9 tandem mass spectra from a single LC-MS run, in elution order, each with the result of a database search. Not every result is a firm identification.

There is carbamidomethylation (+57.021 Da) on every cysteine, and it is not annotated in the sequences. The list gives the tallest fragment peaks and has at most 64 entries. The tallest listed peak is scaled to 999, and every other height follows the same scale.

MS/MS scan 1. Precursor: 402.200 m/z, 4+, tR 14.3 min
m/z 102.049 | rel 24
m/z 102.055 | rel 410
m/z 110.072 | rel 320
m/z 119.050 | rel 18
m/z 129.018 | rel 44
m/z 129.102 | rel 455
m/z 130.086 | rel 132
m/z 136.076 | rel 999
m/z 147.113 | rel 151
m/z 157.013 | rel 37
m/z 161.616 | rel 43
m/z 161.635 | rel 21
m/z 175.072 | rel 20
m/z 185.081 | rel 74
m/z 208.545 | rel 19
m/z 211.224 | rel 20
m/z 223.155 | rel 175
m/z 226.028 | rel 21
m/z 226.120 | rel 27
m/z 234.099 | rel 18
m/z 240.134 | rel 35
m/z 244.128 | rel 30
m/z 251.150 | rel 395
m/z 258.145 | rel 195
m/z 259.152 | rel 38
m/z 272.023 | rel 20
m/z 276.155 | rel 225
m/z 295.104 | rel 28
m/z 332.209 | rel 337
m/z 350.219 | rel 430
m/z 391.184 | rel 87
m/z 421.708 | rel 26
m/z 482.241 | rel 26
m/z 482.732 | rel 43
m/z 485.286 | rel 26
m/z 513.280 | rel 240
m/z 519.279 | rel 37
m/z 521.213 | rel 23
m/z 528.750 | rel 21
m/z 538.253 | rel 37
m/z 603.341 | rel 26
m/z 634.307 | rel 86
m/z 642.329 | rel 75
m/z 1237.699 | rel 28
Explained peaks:
| m/z | ion |
|---|---|
| 147.113 | y1 +K |
| 276.155 | y2 +E |
| 391.184 | y3 +D |
| 519.279 | y4 +K |
| 634.307 | y5 +N(+0.98) |
| 482.732 | y8(2+) +SDK |
| 251.150 | b2 +HL |
| 350.219 | b3 +V |
| 513.280 | b4 +Y |
| 642.329 | b5 +E |
| 129.102 | y1-H2O |
| 130.086 | y1-NH3 |
| 258.145 | y2-H2O |
| 538.253 | y9-H2O(2+) |
| 332.209 | b3-H2O |
| 223.155 | a2 |
| 485.286 | a4 |
| 244.128 | int. DK |
| 102.055 | imm E |
| 110.072 | imm H |
| 136.076 | imm Y |
Call: HLVYESDKN(+0.98)KDEK
Match probability: 99%
Molecular formula: C69H108N18O26
Calculated monoisotopic mass: 1604.7682 Da
Species: Homo sapiens

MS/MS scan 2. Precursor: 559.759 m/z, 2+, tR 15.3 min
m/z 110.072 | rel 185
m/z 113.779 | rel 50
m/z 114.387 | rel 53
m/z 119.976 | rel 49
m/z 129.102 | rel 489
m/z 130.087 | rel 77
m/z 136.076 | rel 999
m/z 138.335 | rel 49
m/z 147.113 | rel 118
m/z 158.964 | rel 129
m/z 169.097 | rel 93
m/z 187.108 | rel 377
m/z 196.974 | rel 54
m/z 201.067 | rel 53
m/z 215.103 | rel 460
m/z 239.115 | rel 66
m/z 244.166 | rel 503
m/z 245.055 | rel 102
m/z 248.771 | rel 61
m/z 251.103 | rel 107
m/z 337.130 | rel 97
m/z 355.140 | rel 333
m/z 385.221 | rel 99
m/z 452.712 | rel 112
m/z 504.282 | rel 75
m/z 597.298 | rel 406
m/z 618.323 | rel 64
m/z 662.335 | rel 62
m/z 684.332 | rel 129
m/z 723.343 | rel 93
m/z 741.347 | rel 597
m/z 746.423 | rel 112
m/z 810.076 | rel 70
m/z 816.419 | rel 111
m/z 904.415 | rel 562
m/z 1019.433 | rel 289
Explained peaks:
| m/z | ion |
|---|---|
| 147.113 | y1 +K |
| 385.221 | y3 +HT |
| 597.298 | y5 +PD |
| 684.332 | y6 +S |
| 741.347 | y7 +G |
| 904.415 | y8 +Y |
| 452.712 | y8(2+) |
| 1019.433 | y9 +D |
| 215.103 | b2 +VD |
| 129.102 | y1-H2O |
| 130.087 | y1-NH3 |
| 723.343 | y7-H2O |
| 187.108 | a2 |
| 239.115 | int. HT |
| 110.072 | imm H |
| 136.076 | imm Y |
Call: VDYGSPDHTK
Match probability: 99%
Molecular formula: C48H71N13O18
Calculated monoisotopic mass: 1117.5040 Da
Species: Homo sapiens

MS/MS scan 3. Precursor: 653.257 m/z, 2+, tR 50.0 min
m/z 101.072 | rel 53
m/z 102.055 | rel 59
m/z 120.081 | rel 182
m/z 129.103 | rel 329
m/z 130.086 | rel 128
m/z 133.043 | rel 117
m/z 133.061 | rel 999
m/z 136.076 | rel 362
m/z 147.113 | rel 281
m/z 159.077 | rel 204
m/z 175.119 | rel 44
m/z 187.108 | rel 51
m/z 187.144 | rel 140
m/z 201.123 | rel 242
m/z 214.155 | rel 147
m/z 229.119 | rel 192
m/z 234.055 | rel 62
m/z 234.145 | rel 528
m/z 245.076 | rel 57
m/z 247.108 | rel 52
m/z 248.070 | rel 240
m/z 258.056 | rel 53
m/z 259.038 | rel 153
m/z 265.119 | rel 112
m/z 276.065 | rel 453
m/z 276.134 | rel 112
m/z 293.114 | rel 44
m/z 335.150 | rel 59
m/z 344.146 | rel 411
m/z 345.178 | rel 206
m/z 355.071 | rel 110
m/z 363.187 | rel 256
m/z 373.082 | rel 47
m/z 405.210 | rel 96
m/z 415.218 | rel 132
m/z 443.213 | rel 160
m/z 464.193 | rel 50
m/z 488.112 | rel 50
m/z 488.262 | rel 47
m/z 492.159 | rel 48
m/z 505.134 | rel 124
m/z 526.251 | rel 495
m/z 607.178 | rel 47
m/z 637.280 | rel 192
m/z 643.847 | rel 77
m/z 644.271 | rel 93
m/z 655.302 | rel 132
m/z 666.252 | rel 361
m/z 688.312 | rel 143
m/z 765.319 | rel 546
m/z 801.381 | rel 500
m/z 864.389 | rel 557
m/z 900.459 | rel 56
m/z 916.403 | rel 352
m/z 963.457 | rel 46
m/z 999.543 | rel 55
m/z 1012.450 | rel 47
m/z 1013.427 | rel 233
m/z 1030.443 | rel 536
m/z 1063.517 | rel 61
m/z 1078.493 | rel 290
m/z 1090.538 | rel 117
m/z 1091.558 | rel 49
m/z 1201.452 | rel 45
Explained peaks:
| m/z | ion |
|---|---|
| 147.113 | y1 +K |
| 234.145 | y2 +S |
| 363.187 | y3 +E |
| 526.251 | y4 +Y |
| 801.381 | y6 +FQ |
| 916.403 | y7 +D |
| 1030.443 | y8 +N |
| 276.065 | b2 +N(+0.98)C |
| 505.134 | b4 +ND |
| 129.103 | y1-H2O |
| 130.086 | y1-NH3 |
| 345.178 | y3-H2O |
| 637.280 | y5-NH3 |
| 1013.427 | y8-NH3 |
| 258.056 | b2-H2O |
| 259.038 | b2-NH3 |
| 373.082 | b3-NH3 |
| 488.112 | b4-NH3 |
| 248.070 | a2 |
| 265.119 | int. YE-CO |
| 276.134 | int. FQ |
| 293.114 | int. YE |
| 101.072 | imm Q |
| 102.055 | imm E |
| 120.081 | imm F |
| 133.043 | imm C(cam) |
| 136.076 | imm Y |
Call: N(+0.98)CNDFQYESK
Match probability: 99%
Molecular formula: C54H76N14O22S
Calculated monoisotopic mass: 1304.4979 Da
Species: Homo sapiens
Probable second peptide in the scan: QLYVLGHEAM(+15.99)K [z=2] - b3 405.210, y6 688.312, y8 900.459, y9 1063.517

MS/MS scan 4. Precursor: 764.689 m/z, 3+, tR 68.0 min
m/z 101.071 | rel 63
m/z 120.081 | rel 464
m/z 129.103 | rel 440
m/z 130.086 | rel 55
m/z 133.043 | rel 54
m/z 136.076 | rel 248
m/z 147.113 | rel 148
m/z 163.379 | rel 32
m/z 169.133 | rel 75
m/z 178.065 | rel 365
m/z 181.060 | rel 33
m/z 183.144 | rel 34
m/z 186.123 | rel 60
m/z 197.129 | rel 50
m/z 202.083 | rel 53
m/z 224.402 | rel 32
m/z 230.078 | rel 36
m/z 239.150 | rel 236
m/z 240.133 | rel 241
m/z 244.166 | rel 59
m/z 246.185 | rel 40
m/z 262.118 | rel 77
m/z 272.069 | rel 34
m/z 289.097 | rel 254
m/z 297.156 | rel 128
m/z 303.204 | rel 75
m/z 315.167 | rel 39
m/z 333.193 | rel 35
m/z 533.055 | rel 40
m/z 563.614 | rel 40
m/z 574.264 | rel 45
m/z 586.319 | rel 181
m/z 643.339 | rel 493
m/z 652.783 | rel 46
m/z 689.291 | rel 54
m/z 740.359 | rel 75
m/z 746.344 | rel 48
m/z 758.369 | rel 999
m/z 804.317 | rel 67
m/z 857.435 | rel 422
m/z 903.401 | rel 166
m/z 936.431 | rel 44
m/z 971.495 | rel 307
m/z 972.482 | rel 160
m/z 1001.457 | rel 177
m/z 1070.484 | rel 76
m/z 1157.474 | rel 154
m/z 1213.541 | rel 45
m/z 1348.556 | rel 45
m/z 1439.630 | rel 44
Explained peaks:
| m/z | ion |
|---|---|
| 147.113 | y1 +K |
| 246.185 | y2 +V |
| 303.204 | y3 +G |
| 586.319 | y6 +PGE |
| 643.339 | y7 +G |
| 758.369 | y8 +N(+0.98) |
| 857.435 | y9 +V |
| 971.495 | y10 +N |
| 129.103 | y1-H2O |
| 130.086 | y1-NH3 |
| 740.359 | y8-H2O |
| 239.150 | b2-H2O |
| 240.133 | b2-NH3 |
| 120.081 | b2-H2O(2+) |
| 1157.474 | b10-NH3 |
| 652.783 | b11-NH3(2+) |
| 101.071 | a1 |
| 202.083 | int. DN-CO |
| 230.078 | int. DN |
| 262.118 | int. NF |
| 297.156 | int. PAQ |
| 574.264 | int. PAQNY |
| 689.291 | int. PAQNYD |
| 136.076 | imm Y |
Call: QKPAQNYDDNFNVN(+0.98)GPGEGVK
Match probability: 90%
Molecular formula: C98H146N28O36
Calculated monoisotopic mass: 2291.0455 Da
Species: Homo sapiens

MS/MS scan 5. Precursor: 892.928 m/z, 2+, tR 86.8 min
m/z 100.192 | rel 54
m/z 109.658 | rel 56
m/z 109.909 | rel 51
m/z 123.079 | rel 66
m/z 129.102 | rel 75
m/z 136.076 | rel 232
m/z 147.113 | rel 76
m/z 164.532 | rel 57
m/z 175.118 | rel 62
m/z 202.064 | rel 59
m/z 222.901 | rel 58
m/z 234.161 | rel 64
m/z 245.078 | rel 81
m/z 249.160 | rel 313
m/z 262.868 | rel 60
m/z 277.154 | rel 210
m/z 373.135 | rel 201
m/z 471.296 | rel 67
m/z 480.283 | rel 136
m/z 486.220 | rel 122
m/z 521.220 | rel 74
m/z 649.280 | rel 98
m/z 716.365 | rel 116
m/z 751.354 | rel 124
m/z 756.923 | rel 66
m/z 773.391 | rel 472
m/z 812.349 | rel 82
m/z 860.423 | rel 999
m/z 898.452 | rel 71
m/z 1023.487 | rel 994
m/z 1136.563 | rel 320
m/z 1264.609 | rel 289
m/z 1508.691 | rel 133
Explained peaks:
| m/z | ion |
|---|---|
| 175.118 | y1 +R |
| 716.365 | y7 |
| 773.391 | y8 +G |
| 860.423 | y9 +S |
| 1023.487 | y10 +Y |
| 1136.563 | y11 +L |
| 1264.609 | y12 +Q |
| 1508.691 | y14 +N(+0.98)E |
| 277.154 | b2 +YL |
| 521.220 | b4 +N(+0.98)E |
| 649.280 | b5 +Q |
| 249.160 | a2 |
| 245.078 | int. N(+0.98)E |
| 373.135 | int. N(+0.98)EQ |
| 486.220 | int. LN(+0.98)EQ |
| 136.076 | imm Y |
Call: YLN(+0.98)EQLYSGPSSAAQR
Match probability: 98%
Molecular formula: C77H117N21O28
Calculated monoisotopic mass: 1783.8377 Da
Species: Homo sapiens

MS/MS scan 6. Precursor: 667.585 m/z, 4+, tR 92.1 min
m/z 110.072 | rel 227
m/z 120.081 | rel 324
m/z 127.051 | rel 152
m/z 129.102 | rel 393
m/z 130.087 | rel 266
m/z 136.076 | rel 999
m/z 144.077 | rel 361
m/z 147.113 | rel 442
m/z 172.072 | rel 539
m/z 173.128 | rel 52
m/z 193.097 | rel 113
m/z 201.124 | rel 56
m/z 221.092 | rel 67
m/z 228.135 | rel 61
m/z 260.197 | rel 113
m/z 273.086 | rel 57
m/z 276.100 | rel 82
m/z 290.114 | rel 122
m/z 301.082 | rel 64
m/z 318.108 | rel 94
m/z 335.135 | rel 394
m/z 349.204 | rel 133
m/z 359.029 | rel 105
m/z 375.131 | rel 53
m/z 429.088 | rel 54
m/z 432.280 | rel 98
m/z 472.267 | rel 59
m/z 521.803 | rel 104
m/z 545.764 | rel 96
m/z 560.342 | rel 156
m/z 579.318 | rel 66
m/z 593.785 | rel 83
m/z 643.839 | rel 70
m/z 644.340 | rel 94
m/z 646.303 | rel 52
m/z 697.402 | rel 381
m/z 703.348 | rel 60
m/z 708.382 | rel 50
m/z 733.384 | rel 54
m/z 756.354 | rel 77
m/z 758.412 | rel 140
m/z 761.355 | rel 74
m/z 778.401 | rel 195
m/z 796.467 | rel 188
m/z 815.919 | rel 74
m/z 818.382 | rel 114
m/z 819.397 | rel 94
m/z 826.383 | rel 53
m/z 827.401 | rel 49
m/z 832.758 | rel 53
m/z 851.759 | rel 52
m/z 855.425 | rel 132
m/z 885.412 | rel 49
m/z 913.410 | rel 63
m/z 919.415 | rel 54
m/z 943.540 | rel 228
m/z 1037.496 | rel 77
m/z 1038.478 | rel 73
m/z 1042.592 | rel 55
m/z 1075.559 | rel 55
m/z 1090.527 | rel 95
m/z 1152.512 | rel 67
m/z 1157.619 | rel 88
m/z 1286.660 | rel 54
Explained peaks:
| m/z | ion |
|---|---|
| 147.113 | y1 +K |
| 260.197 | y2 +I |
| 432.280 | y4 +TA |
| 560.342 | y5 +Q |
| 697.402 | y6 +H |
| 349.204 | y6(2+) |
| 796.467 | y7 +V |
| 943.540 | y8 +F |
| 472.267 | y8(2+) |
| 1042.592 | y9 +V |
| 521.803 | y9(2+) |
| 1157.619 | y10 +D |
| 579.318 | y10(2+) |
| 1286.660 | y11 +E |
| 643.839 | y11(2+) |
| 758.412 | y13(2+) +TK |
| 815.919 | y14(2+) +D |
| 778.401 | y20(3+) |
| 832.758 | y21(3+) +Y |
| 851.759 | y22(3+) +G |
| 172.072 | b2 +NG |
| 335.135 | b3 +Y |
| 1037.496 | b9 |
| 1152.512 | b10 +D |
| 129.102 | y1-H2O |
| 130.087 | y1-NH3 |
| 318.108 | b3-NH3 |
| 375.131 | b4-NH3 |
| 144.077 | a2 |
| 193.097 | int. GY-CO |
| 221.092 | int. GY |
| 228.135 | int. IN |
| 110.072 | imm H |
| 120.081 | imm F |
| 136.076 | imm Y |
| 644.340 | y11(2+) isotope |
Call: NGYGFINRN(+0.98)DTKEDVFVHQTAIK
Match probability: 55%
Alternatives: NGYGFIN(+0.98)RNDTKEDVFVHQTAIK (40%)
The peaks do not settle the modification site.

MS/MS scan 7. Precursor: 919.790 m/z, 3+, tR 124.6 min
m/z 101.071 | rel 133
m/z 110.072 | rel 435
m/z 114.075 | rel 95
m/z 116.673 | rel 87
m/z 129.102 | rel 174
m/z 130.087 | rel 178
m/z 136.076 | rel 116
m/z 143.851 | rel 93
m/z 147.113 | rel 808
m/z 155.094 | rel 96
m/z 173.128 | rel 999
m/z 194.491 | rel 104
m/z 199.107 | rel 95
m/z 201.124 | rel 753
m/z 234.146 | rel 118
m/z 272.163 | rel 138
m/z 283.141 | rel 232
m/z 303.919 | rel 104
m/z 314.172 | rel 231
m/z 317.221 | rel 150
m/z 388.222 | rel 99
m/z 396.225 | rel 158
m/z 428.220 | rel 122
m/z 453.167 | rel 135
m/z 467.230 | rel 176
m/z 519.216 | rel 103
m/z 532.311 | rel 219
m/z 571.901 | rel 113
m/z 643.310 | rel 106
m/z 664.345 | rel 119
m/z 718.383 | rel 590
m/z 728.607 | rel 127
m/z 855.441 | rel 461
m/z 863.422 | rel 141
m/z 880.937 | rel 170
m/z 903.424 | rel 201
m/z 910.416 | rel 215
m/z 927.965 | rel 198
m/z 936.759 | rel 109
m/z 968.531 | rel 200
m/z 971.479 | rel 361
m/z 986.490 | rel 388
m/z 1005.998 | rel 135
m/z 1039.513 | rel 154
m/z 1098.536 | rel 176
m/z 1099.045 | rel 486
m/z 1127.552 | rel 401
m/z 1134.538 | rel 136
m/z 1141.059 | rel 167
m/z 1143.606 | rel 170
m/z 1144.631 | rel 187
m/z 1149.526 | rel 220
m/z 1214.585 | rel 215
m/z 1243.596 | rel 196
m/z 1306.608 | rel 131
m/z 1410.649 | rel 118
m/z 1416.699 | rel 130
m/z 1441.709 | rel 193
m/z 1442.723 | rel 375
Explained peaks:
| m/z | ion |
|---|---|
| 147.113 | y1 +K |
| 317.221 | y3 +AV |
| 532.311 | y5 +SQ |
| 718.383 | y6 +W |
| 855.441 | y7 +H |
| 968.531 | y8 +L |
| 1214.585 | y10 +N(+0.98)M |
| 1441.709 | y12 +VQ |
| 927.965 | y17(2+) |
| 971.479 | y18(2+) +S |
| 1141.059 | y21(2+) +TTH |
| 314.172 | b3 +VDV |
| 903.424 | b8 |
| 129.102 | y1-H2O |
| 130.087 | y1-NH3 |
| 101.071 | imm Q |
| 110.072 | imm H |
| 136.076 | imm Y |
Call: VDVYTTHSPAGTSVQN(+0.98)MLHWSQAVK
Match probability: 75%
Alternatives: VDVYTTHSPAGTSVQ(+0.98)NMLHWSQAVK (15%)
The peaks do not settle the modification site.
Species: Homo sapiens

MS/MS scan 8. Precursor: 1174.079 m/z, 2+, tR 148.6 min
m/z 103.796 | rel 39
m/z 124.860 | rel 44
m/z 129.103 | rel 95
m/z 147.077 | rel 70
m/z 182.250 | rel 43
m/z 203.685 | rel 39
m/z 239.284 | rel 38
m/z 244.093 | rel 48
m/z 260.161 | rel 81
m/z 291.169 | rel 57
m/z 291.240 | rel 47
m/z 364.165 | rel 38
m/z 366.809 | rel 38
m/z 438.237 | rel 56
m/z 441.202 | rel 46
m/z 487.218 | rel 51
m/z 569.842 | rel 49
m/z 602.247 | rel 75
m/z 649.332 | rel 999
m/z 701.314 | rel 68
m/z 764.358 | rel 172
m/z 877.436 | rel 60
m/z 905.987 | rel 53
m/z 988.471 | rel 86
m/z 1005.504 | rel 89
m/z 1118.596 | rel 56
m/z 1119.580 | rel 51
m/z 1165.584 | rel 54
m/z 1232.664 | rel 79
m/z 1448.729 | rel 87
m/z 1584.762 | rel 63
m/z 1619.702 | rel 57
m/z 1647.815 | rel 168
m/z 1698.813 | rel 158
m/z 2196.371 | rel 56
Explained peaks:
| m/z | ion |
|---|---|
| 291.169 | y3 +GSK |
| 438.237 | y4 +F |
| 649.332 | y6 +PN |
| 764.358 | y7 +D |
| 877.436 | y8 +I |
| 1005.504 | y9 +Q |
| 1118.596 | y10 +L |
| 988.471 | y18(2+) |
| 244.093 | b2 +N(+0.98)Q |
| 487.218 | b4 +KD |
| 602.247 | b5 +D |
| 701.314 | b6 +V |
| 1698.813 | b15 |
| 129.103 | y1-H2O |
Call: N(+0.98)QKDDVAQTDLLQIDPNFGSK
Match probability: 65%
Alternatives: NQ(+0.98)KDDVAQTDLLQIDPNFGSK (30%)
The peaks do not settle the modification site.
Species: Homo sapiens

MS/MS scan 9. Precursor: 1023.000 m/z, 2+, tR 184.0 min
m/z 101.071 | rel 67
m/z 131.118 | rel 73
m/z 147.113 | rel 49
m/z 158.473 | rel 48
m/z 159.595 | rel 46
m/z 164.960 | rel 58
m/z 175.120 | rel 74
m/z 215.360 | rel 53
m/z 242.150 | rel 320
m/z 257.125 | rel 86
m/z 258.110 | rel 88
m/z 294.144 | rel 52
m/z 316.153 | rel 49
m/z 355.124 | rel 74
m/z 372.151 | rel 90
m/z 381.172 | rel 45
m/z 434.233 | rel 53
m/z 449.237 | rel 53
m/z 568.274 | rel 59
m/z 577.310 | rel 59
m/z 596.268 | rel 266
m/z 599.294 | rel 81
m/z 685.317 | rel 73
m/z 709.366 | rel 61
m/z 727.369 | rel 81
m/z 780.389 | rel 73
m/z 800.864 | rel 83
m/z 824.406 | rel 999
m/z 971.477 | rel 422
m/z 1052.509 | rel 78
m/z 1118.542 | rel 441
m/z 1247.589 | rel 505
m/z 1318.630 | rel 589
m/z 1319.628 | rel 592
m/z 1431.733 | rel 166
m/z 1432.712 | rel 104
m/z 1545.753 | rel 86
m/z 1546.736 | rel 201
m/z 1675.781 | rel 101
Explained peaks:
| m/z | ion |
|---|---|
| 175.120 | y1 +R |
| 599.294 | y4 +NYF |
| 824.406 | y6 +PQ |
| 971.477 | y7 +F |
| 1118.542 | y8 +F |
| 1247.589 | y9 +E |
| 1546.736 | y12 +N(+0.98)LA |
| 1675.781 | y13 +E |
| 242.150 | b2 +LQ |
| 727.369 | b6 |
| 1318.630 | b11 |
| 596.268 | b5-H2O |
| 780.389 | b7-H2O |
| 257.125 | int. QQ |
| 258.110 | int. QE |
| 101.071 | imm Q |
| 1319.628 | b11 isotope |
Call: LQQEN(+0.98)LAEFFPQNYFR
Match probability: 75%
Alternatives: LQQENLAEFFPQNYFR via the M+1 peak (15%)
Species: Homo sapiens

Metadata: In terms of species, the sample is from Homo sapiens. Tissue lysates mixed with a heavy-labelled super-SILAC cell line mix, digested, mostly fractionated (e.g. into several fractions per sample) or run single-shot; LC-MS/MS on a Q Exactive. Sample details: strain: MCF7; material: cell line. Enzymatic digestion was performed using trypsin. Peptides were fragmented with HCD.